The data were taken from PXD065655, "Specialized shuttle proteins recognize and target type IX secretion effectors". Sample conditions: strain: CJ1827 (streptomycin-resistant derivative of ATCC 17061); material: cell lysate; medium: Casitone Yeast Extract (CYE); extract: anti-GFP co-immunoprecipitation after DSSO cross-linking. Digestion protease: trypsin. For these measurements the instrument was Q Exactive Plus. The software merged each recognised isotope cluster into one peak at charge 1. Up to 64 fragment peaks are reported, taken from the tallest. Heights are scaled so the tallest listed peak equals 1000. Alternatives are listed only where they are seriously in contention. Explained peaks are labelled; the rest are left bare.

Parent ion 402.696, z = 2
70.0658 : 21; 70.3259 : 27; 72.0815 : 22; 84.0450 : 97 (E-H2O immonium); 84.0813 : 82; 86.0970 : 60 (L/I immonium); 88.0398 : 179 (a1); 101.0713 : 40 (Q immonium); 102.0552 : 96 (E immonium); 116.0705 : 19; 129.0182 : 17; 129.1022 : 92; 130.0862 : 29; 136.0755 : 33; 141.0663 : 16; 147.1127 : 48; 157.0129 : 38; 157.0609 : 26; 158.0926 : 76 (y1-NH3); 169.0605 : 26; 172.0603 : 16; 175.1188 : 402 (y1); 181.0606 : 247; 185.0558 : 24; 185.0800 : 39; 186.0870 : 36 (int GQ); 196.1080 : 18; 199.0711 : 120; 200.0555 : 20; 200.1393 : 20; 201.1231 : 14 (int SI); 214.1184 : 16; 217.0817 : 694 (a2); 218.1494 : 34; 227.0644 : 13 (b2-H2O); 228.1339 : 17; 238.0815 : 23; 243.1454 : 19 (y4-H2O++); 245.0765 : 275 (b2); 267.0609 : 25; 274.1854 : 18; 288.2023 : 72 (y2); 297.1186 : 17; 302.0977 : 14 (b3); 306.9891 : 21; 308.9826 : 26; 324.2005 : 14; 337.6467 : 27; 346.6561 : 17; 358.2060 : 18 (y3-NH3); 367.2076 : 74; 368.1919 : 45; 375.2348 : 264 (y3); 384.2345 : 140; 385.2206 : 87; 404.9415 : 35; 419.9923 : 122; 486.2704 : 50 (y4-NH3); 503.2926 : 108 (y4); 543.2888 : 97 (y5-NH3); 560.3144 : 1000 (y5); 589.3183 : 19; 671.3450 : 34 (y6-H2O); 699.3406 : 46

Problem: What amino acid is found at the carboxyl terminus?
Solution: Arginine (R)

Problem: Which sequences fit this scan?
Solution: DEGQSIR
Match probability: 0.99

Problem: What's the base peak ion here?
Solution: The signal at m/z 560.3144 is annotated y5: the last 5 residues (GQSIR), charge 1+.

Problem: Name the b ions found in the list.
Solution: b2 and b3.

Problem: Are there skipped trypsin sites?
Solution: No site was missed.

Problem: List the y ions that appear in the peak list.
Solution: y1, y2, y3, y4 and y5.